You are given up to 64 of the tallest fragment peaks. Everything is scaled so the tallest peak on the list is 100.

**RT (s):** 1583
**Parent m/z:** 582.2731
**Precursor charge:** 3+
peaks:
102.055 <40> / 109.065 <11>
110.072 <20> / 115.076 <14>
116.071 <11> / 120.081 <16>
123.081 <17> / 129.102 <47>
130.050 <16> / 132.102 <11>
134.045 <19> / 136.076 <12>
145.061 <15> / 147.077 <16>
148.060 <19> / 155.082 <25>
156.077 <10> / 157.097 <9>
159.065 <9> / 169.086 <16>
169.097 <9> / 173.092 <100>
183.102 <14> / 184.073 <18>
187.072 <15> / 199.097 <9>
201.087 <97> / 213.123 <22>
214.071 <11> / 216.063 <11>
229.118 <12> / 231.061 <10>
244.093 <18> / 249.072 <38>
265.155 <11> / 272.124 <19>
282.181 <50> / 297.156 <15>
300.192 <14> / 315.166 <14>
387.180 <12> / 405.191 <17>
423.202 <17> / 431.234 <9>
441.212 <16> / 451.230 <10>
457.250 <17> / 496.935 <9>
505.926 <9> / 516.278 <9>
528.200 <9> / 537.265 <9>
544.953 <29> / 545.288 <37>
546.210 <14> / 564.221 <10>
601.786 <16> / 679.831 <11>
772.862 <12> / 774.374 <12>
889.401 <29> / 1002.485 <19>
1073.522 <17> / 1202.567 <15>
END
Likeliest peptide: AEADGVEALDSTSHAKSG
Estimated probability: 90%
Lower-ranked matches: none
Formula: C70H113N21O31
Calculated mass: 1743.7911 Da
Bond coverage: 8 of 17
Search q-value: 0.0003
Protein: Sortilin (Sort1, Q6PHU5)
Neutral mass: 1743.797 Da
Peak identities: 774.374 -> y8, 889.401 -> y9 +D, 1002.485 -> y10 +L, 1073.522 -> y11 +A, 537.265 -> y11 2+, 1202.567 -> y12 +E, 601.786 -> y12 2+, 679.831 -> y14 2+ +GV, 772.862 -> y16 2+ +AD, 201.087 -> b2 +AE, 272.124 -> b3 +A, 145.061 -> y2-H2O, 173.092 -> a2, 244.093 -> int(ADG), 102.055 -> E immonium, 110.072 -> H immonium

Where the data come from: Source species: Mus musculus. Prep note: protease digestion skipped. Ions fragmented via HCD.